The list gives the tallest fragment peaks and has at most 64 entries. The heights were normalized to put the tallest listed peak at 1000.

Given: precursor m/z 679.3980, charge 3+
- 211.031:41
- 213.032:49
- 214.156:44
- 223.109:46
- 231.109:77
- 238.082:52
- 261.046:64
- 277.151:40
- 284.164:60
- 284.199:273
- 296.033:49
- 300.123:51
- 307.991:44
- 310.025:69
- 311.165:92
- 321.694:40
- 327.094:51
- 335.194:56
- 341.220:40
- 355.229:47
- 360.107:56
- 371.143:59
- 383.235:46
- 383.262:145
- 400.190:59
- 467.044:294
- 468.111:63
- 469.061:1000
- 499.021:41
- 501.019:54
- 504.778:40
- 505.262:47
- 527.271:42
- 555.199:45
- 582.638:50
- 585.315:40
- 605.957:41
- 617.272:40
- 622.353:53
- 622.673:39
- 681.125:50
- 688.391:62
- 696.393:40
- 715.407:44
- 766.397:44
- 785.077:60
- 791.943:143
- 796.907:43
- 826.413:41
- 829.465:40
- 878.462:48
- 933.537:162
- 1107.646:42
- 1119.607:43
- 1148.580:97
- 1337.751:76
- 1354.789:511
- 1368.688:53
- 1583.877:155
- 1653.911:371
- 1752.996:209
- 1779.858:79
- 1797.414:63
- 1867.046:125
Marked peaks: y15+ 1653.911, b3+ 284.199, y16+ 1752.996, y17++ 933.537, b4+ 383.262, y14++ 791.943, y6+ 688.391, b11+ 1107.646
ID: AVIVAPTRDLALQIEAEVK - 90%
Mods: none; Elemental formula: C91H158N24O28; Calculated mass: 2035.1677 Da; Error: +2.2 ppm; Explained intensity: 23%; From protein: ATP-dependent RNA helicase MSS116, mitochondrial (MSS116, P15424); Location: 183-201; Species: Saccharomyces cerevisiae; Observed mass: 2035.172 Da; Residues whose order the peaks leave open: A1-V2, P6-A11, L12-Q13, I14-K19

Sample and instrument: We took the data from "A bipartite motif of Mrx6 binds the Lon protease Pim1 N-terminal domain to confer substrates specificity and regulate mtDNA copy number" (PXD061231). In terms of species, the sample is from Saccharomyces cerevisiae. The sample: material: mitochondria. The protease used was trypsin. Instrument used: impact II. The software merged each recognised isotope cluster into one peak at charge 1.